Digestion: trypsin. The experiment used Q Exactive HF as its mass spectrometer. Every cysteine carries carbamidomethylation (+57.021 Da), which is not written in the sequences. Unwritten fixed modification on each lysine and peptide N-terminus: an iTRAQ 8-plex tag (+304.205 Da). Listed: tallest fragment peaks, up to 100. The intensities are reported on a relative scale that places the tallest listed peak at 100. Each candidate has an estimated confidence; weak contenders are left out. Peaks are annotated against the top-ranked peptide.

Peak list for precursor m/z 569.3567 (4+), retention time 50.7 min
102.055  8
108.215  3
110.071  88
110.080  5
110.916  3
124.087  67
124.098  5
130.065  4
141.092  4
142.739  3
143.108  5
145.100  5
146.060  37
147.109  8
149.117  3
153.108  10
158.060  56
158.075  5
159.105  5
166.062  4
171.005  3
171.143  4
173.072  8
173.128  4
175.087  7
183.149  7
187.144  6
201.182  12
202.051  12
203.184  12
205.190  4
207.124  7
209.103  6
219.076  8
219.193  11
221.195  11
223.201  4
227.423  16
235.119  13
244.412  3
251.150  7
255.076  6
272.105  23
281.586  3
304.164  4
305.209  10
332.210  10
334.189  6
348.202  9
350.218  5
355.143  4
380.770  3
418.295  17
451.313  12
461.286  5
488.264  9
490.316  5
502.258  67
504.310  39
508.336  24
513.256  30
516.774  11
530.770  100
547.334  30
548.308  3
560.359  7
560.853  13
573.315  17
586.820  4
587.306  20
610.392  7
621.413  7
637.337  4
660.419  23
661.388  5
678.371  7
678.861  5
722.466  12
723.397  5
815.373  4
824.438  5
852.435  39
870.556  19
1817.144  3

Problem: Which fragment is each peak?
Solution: y1 at 451.31 | y2 at 508.34 | y3 at 621.41 | y4 at 722.47 | b1 at 418.30 | b2 at 547.33 | b3 at 660.42 | b5 at 870.56 | b6²⁺ at 504.31 | b7²⁺ at 560.85 | b8²⁺ at 610.39 | internal PIH at 348.20 | internal HIV at 350.22 | internal IPIH at 461.29 | immonium E at 102.06 | immonium H at 110.07 | cleaved tag at 305.21

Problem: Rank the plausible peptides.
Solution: IEIPIHIVPHVTIGK, probability 99%

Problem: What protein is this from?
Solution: Lys-63-specific deubiquitinase (BRCC3, A0A452F497), residues 184 to 198.

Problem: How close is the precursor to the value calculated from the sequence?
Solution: That is an error of -4.7 ppm, since the calculated m/z is 569.3594.